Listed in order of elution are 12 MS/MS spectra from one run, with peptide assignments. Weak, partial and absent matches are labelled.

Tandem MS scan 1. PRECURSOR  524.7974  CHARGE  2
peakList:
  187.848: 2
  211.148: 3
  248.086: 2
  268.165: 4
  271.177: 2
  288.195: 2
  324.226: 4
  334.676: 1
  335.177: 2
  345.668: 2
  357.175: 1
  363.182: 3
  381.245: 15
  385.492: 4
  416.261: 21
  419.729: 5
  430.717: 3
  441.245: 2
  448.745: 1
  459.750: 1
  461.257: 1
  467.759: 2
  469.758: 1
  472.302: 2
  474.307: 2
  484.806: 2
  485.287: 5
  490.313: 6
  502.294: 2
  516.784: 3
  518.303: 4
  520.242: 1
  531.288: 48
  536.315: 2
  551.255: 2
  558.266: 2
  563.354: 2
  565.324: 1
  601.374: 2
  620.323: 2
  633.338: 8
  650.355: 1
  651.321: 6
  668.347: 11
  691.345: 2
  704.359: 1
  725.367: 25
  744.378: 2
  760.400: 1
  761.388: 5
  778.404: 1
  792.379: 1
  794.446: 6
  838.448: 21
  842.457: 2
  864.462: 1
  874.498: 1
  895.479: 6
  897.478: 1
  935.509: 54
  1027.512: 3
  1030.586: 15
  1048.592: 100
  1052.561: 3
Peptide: none found

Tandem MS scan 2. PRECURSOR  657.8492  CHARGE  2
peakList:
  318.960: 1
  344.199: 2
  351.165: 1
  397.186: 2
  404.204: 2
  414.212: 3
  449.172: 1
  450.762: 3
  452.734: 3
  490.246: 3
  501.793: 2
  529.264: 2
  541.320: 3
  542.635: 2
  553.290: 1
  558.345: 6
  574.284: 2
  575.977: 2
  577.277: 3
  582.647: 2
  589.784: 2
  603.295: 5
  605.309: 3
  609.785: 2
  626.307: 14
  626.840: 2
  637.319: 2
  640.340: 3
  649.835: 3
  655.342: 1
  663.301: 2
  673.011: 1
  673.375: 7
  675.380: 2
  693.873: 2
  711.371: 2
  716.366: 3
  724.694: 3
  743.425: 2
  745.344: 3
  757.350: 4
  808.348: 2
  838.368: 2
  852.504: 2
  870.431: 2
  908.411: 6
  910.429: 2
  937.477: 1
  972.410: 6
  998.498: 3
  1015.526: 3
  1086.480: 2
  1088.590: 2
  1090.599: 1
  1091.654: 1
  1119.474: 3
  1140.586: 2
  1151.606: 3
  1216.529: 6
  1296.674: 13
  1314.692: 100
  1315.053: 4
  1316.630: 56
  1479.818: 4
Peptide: WINLDN[Deamidated]NRIR [likely]
Peak labels:
m/z 1314.692: p
m/z 673.375: y5
m/z 558.345: y4
m/z 757.350: b6
m/z 998.498: y8-NH3
m/z 541.320: y4-NH3
m/z 1015.526: y8
m/z 414.212: b3
m/z 397.186: b3-NH3
m/z 1140.586: b9

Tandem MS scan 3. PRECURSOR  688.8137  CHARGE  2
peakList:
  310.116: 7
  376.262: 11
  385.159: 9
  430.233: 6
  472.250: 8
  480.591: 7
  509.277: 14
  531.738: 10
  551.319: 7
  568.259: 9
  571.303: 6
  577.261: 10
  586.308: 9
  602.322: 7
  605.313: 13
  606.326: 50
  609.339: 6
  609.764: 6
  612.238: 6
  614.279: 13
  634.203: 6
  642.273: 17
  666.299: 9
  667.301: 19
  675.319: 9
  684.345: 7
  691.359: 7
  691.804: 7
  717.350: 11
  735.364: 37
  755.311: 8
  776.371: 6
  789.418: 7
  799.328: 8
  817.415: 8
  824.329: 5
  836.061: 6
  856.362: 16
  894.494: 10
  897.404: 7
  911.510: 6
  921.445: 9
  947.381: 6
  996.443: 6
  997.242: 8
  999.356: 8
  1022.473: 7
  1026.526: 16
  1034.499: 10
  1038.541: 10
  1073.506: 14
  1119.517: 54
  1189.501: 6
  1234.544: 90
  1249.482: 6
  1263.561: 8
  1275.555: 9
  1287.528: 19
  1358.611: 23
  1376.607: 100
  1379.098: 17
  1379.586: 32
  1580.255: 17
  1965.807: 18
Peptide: AADDT[Dehydrated]WEPFASGK [toss-up]; alternatively AADD[Dehydrated]TWEPFASGK [long shot]; alternatively AAD[Dehydrated]DTWEPFASGK [long shot]
Peak labels, taking the likeliest candidate:
m/z 1234.544: y11
m/z 1119.517: y10
m/z 606.326: y6
m/z 735.364: y7
m/z 509.277: y5
m/z 717.350: y7-H2O
m/z 921.445: y8

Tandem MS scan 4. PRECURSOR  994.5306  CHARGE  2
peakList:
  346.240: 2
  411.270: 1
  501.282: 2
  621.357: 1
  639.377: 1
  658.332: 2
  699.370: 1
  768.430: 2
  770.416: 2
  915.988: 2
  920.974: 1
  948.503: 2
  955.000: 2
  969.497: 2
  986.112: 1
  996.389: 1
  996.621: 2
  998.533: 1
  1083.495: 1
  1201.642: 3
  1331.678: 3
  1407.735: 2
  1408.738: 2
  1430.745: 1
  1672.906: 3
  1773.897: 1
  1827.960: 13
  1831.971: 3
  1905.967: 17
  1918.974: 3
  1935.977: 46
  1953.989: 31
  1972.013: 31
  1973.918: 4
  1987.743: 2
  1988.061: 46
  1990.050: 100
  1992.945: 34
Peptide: unknown

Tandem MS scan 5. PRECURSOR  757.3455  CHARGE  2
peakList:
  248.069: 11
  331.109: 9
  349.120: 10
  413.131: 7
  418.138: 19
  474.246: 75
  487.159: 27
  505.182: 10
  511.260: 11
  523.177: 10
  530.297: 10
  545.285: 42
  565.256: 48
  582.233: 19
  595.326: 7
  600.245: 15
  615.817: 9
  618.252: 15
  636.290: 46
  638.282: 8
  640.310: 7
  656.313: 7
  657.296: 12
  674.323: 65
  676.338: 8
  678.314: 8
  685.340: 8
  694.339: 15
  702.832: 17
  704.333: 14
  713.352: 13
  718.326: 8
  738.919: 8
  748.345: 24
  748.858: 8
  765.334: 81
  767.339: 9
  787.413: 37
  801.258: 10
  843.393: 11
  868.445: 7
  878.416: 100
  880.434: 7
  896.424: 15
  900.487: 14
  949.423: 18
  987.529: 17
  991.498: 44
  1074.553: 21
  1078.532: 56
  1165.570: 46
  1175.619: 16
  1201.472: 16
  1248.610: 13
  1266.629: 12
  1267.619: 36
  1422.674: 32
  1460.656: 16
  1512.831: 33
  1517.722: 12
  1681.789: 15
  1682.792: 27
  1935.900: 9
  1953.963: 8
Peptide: C[Carbamidomethyl]STSSLLEAC[Carbamidomethyl]T[Dehydrated]FR [very likely]
Modifications: carbamidomethylation on C1, carbamidomethylation on C10 and dehydration on T11 | Monoisotopic mass: 1512.6701 Da
Peak labels:
m/z 878.416: y7
m/z 765.334: y6
m/z 1078.532: y9
m/z 565.256: y4
m/z 636.290: y5
m/z 1165.570: y10
m/z 991.498: y8
m/z 748.345: p-H2O++
m/z 418.138: b4-H2O
m/z 949.423: b9
m/z 618.252: b6-H2O
m/z 1248.610: y11-H2O
m/z 1266.629: y11
m/z 248.069: b2
m/z 349.120: b3
m/z 523.177: b5
m/z 331.109: b3-H2O

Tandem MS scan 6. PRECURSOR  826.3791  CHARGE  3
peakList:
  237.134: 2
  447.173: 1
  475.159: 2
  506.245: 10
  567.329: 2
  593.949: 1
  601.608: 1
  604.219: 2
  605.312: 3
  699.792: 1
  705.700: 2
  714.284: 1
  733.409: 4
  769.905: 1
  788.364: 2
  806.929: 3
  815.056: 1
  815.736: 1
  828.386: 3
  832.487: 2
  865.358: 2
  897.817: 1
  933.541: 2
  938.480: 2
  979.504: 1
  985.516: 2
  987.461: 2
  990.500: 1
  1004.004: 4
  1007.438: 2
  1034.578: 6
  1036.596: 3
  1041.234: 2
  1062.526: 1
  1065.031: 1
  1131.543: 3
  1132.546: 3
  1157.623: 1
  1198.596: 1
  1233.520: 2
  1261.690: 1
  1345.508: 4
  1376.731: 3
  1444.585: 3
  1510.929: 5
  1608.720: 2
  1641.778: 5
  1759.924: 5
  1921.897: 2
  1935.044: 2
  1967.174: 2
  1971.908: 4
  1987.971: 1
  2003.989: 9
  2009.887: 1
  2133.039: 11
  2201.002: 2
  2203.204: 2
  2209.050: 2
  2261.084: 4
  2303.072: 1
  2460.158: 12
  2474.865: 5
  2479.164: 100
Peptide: unassigned

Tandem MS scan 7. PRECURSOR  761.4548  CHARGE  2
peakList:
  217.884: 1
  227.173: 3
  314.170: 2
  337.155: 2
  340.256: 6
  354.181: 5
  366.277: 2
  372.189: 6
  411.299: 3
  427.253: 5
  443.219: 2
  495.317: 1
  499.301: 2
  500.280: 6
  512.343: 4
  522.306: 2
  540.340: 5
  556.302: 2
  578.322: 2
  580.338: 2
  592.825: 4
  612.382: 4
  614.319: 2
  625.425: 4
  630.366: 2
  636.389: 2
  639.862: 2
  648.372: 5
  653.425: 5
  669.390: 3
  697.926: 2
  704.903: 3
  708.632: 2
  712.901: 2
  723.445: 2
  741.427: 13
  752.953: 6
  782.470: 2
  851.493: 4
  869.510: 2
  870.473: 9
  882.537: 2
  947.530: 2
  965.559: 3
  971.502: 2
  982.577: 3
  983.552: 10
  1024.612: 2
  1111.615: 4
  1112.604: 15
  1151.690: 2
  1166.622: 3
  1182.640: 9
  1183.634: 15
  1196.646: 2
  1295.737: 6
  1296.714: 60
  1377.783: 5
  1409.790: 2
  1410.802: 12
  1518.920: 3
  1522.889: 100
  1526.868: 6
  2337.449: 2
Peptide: unknown

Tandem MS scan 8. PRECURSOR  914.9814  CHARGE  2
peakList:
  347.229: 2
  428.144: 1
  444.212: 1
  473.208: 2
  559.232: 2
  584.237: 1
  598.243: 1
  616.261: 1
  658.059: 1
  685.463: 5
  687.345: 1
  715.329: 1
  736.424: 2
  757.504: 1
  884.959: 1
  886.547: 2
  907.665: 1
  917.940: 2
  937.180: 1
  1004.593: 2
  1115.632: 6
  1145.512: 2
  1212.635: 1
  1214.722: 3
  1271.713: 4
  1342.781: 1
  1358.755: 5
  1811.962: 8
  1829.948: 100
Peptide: NGADLSGVTEEAPLKLSK [very likely]
Modifications: none | Monoisotopic mass: 1827.9578 Da
Peak labels:
m/z 1115.632: y10
m/z 685.463: y6
m/z 1358.755: y13
m/z 1271.713: y12
m/z 736.424: y14++
m/z 347.229: y3
m/z 598.243: b7-NH3

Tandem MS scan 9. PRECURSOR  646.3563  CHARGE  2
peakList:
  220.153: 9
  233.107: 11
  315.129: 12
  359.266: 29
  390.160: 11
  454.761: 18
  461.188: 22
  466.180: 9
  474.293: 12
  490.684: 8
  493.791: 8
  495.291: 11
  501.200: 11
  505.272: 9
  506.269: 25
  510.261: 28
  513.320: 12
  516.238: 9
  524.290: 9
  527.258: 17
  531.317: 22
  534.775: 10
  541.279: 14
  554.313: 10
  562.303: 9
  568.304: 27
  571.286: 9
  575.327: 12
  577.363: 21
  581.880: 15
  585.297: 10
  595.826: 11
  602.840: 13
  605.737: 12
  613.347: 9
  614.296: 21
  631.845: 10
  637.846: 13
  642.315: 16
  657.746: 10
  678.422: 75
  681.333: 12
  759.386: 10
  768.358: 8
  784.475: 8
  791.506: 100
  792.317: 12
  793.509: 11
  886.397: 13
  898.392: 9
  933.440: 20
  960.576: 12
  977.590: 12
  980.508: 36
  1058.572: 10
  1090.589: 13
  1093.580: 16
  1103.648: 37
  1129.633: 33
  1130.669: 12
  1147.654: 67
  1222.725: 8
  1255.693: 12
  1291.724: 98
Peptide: GSST[Dehydrated]WLTAFVLK [toss-up]; alternatively GSS[Dehydrated]TWLTAFVLK [toss-up]
Peak labels, taking the likeliest candidate:
m/z 791.506: y7
m/z 678.422: y6
m/z 1147.654: y10
m/z 1129.633: y10-H2O
m/z 359.266: y3
m/z 577.363: y5
m/z 614.296: b6
m/z 933.440: b9
m/z 637.846: p-NH3++
m/z 977.590: y8
m/z 315.129: b4
m/z 501.200: b5
m/z 768.358: b8-H2O

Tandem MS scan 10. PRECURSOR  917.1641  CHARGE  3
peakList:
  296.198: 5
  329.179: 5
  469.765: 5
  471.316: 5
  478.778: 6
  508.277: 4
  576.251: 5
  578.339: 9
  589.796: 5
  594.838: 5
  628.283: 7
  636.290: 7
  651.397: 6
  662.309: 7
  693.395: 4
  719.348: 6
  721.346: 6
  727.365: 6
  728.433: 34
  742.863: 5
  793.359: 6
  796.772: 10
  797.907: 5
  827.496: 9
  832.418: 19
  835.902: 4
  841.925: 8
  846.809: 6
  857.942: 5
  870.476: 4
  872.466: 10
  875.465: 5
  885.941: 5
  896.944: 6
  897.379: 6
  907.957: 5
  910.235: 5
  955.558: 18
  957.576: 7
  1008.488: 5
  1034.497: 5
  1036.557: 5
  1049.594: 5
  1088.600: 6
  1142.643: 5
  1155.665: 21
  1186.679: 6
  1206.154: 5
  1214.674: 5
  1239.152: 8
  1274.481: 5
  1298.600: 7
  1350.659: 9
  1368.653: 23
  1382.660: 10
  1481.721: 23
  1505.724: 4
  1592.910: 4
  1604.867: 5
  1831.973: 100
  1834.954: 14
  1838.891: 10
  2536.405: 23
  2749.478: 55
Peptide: VDFTLSSERDFALLSLQVPLK[Carbamidomethyl]DAK [long shot]; alternatively VDFTLSSERDFALLSLQVPLKD[Carbamidomethyl]AK [long shot]
Peak labels, taking the likeliest candidate:
m/z 2749.478: p
m/z 728.433: y6
m/z 1368.653: b12
m/z 1481.721: b13
m/z 1155.665: y10
m/z 832.418: b15-H2O++
m/z 955.558: y8
m/z 796.772: y21+++
m/z 578.339: y10++
m/z 827.496: y7
m/z 469.765: y8-NH3++
m/z 797.907: b14++
m/z 329.179: int. SLQ

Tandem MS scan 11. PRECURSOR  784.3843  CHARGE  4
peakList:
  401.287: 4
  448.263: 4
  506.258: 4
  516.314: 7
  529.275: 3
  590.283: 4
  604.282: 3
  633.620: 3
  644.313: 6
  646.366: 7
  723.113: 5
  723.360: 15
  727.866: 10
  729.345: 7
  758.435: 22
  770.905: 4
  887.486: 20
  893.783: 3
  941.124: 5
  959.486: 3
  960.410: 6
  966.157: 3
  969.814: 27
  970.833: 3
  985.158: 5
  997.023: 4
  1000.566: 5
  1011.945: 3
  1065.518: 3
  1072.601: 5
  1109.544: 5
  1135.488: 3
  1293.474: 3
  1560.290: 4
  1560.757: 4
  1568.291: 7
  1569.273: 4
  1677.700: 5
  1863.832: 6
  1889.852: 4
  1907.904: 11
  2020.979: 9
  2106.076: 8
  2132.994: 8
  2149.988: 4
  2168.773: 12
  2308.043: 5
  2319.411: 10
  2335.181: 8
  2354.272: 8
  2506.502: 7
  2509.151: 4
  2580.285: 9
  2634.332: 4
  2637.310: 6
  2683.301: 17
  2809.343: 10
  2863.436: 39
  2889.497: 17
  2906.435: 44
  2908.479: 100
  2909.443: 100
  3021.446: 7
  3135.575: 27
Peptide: DLPETLNELHLDHNKIQAIELEDLLR, carrying an iron(III) ion in place of three protons (+52.911 Da) at an undetermined site [toss-up]
Peak labels:
m/z 2906.435: y24
m/z 758.435: y6
m/z 887.486: y7
m/z 2809.343: y23
m/z 516.314: y4
m/z 1000.566: y8
m/z 1677.700: b14-NH3
m/z 401.287: y3

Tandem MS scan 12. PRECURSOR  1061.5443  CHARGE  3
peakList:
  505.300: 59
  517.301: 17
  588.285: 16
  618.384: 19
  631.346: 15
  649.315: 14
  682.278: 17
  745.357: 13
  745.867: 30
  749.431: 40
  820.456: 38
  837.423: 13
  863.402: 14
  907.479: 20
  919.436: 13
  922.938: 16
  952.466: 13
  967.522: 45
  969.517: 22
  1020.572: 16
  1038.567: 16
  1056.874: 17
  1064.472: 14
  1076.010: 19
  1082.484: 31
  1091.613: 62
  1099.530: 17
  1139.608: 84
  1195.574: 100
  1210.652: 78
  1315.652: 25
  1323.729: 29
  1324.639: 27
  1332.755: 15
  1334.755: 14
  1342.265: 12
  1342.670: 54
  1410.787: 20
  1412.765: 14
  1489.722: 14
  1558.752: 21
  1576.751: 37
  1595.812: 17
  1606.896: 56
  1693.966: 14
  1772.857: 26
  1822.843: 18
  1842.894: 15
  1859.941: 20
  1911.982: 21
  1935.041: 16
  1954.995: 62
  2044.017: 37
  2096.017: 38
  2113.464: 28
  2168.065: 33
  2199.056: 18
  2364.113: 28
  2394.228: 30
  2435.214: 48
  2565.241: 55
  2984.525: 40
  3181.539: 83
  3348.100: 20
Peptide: QLAHQSNSTN[Deamidated]IFFSPVSIATAFAMLSLGTK [toss-up]; alternatively QLAHQSN[Deamidated]STNIFFSPVSIATAFAMLSLGTK [long shot]; alternatively QLAHQ[Deamidated]SNSTNIFFSPVSIATAFAMLSLGTK [long shot]; alternatively Q[Deamidated]LAHQSNSTNIFFSPVSIATAFAMLSLGTK [long shot]
Peak labels, taking the likeliest candidate:
m/z 1195.574: b11
m/z 1139.608: y11
m/z 1210.652: y12
m/z 1954.995: b18-H2O
m/z 505.300: y5
m/z 1606.896: y16
m/z 2565.241: b24
m/z 967.522: y9
m/z 749.431: y7
m/z 820.456: y8
m/z 2044.017: b19
m/z 1576.751: b14
m/z 1082.484: b10
m/z 1323.729: y13
m/z 1324.639: b12-H2O
m/z 1772.857: b16
m/z 1558.752: b14-H2O
m/z 1410.787: y14
m/z 618.384: y6
m/z 2199.056: b21-NH3
m/z 1099.530: b21-H2O++
m/z 1038.567: y10
m/z 1020.572: y10-H2O
m/z 1842.894: b17-NH3
m/z 1064.472: b10-H2O
m/z 1489.722: b13
m/z 745.357: b13++

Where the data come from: The sample under study is from Homo sapiens. Proteolysis: trypsin. The instrument was maXis.